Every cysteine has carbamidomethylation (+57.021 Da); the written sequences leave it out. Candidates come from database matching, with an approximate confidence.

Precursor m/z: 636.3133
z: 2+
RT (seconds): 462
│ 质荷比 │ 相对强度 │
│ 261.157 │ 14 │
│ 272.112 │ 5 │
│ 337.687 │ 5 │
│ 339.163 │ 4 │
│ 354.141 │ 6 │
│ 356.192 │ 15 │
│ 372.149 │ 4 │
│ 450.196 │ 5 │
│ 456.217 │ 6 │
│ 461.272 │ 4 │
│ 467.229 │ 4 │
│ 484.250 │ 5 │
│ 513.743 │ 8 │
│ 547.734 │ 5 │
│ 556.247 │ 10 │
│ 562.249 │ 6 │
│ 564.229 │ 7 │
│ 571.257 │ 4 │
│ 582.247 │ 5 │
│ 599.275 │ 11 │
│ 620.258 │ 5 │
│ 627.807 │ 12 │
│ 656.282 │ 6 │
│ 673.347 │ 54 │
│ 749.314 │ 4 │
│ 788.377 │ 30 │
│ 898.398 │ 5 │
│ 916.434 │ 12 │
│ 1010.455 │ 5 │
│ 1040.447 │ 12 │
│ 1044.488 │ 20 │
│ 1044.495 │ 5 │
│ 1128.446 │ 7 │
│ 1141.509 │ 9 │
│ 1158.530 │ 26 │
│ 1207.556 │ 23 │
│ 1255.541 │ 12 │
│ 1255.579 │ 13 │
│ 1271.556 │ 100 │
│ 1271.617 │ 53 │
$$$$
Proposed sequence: INQQDPDSINK 99%
Modified residues: none | Chemical formula: C52H86N16O21 | Calculated mass: 1270.6153 Da | Error: -2.6 ppm | Share of listed intensity explained: 52% | Protein's organism: Saccharomyces cerevisiae | Order not shown by the fragments: P6-D7, N10-K11
Ion assignments: y2 (261.16) | b3-NH3 (339.16) | b3 (356.19) | int QQD (372.15) | y4 (461.27) | b4-NH3 (467.23) | b4 (484.25) | y9-H2O^2 (513.74) | y10-NH3^2 (571.26) | b5-NH3 (582.25) | b5 (599.28) | p-NH3^2 (627.81) | y6 (673.35) | y7 (788.38) | b8 (898.40) | y8 (916.43) | y9 (1044.50) | y10-NH3 (1141.51) | y10 (1158.53) | p (1271.62)

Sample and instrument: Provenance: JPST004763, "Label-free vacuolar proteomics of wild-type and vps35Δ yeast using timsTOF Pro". Taxonomy: Saccharomyces cerevisiae. Experimental condition: strain: BY4741; material: isolated vacuoles; genotype: vps35 deletion; time: stationary phase. Enzyme used for proteolysis: trypsin. Instrument of acquisition: timsTOF Pro.